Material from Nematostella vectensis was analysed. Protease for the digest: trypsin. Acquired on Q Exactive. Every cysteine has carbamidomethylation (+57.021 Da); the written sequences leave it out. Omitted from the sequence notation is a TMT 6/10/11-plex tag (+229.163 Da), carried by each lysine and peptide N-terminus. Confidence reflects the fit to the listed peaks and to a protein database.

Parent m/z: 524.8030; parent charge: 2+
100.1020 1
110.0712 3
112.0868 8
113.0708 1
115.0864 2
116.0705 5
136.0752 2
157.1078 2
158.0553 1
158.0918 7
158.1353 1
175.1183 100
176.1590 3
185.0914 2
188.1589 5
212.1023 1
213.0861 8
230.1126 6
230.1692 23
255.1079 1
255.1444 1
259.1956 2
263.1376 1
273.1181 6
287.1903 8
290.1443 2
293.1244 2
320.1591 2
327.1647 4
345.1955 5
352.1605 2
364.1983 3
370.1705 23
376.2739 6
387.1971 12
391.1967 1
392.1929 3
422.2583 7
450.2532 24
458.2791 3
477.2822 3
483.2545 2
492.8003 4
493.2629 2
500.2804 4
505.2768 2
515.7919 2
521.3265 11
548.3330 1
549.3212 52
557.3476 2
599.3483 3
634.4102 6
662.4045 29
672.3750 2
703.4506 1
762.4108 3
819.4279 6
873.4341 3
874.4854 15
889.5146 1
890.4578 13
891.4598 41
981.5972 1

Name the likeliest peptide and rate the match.
GYVIPDR (0.99)

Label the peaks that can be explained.
112.0868 [R-NH3 immonium], 136.0752 [Y immonium], 157.1078 [y1-H2O+], 158.0918 [y1-NH3+], 175.1183 [y1+], 185.0914 [internal PD-CO], 213.0861 [internal PD], 230.1692 [whole tag], 259.1956 [a1+], 263.1376 [internal YV], 273.1181 [y2-NH3+], 287.1903 [b1+], 290.1443 [y2+], 370.1705 [y3-NH3+], 387.1971 [y3+], 422.2583 [a2+], 450.2532 [b2+], 483.2545 [y4-NH3+], 500.2804 [y4+], 515.7919 [parent-H2O++], 521.3265 [a3+], 549.3212 [b3+], 599.3483 [y5+], 634.4102 [a4+], 662.4045 [b4+], 762.4108 [y6+], 874.4854 [b6+]

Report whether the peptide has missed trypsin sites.
Zero.

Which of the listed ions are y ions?
y1, y2, y3, y4, y5 and y6.

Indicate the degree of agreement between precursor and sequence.
Using the theoretical m/z of 524.8031, one obtains an error of -0.1 ppm.